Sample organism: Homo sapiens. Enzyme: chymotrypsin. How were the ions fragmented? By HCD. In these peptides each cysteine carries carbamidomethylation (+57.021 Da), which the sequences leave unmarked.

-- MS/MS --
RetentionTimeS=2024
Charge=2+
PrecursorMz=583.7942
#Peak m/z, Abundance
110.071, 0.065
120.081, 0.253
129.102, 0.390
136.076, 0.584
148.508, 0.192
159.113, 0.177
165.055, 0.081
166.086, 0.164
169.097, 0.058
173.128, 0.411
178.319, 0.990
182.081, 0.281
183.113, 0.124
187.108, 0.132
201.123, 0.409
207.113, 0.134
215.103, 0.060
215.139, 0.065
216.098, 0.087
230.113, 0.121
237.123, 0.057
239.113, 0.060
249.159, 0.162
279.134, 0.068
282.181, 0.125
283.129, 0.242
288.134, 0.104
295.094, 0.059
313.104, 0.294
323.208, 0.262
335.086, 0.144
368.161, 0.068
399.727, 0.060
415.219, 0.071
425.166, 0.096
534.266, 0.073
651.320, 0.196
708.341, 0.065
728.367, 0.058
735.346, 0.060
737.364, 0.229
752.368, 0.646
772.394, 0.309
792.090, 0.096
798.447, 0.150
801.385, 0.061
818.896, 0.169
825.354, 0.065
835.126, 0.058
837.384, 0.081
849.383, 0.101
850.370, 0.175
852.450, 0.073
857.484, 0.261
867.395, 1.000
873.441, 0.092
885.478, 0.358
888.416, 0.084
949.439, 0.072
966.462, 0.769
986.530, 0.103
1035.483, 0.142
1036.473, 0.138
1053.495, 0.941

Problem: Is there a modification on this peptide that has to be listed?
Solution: No, none.

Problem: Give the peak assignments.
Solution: 166.09 y1 +F | 651.32 y5 | 752.37 y6 +T | 867.40 y7 +D | 966.46 y8 +V | 1053.50 y9 +S | 201.12 b2 +IS | 415.22 b4 +VD | 873.44 b8 | 735.35 y6-NH3 | 849.38 y7-H2O | 850.37 y7-NH3 | 949.44 y8-NH3 | 1035.48 y9-H2O | 1036.47 y9-NH3 | 183.11 b2-H2O | 282.18 b3-H2O | 173.13 a2 | 159.11 internal SV-CO | 169.10 internal SV-H2O | 187.11 internal SV | 215.10 internal VD | 120.08 imm(F)

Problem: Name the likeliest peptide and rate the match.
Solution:
#1 ISVDTSRNQF | high

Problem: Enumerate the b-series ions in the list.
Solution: b2, b4 and b8.